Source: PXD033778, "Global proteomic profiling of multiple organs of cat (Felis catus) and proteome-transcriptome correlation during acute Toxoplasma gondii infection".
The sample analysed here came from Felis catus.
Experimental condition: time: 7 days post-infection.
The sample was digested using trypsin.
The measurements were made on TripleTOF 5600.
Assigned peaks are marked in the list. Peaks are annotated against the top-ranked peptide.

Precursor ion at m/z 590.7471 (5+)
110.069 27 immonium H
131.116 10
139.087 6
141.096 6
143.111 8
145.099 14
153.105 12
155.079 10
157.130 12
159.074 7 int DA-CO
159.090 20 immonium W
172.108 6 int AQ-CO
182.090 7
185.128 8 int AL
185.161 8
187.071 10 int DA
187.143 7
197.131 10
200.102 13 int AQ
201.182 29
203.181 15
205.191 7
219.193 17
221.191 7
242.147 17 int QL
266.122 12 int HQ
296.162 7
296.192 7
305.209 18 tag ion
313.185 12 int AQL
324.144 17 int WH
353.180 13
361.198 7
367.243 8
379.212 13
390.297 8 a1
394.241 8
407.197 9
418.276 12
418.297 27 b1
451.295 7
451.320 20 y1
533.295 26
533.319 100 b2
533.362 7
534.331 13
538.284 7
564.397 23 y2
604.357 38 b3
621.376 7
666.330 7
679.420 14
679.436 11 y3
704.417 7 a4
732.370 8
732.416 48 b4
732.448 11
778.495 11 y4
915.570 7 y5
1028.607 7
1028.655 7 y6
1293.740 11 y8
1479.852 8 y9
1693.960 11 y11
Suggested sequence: [+304.2054]-LDAQLQALVTLWHQLHVDLK[+304.2054]
Reliability: secure, 99%
Elemental formula: C122[13C]14H221N35[15N]2O35
Precursor error: -2.4 ppm
Explained intensity: 57%
Backbone bonds with an ion: 13 of 19
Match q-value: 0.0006
Source protein: Plectin (PYGM, A0ABI7VTX6)
Protein positions: 1258-1277
Neutral mass: 2948.699 Da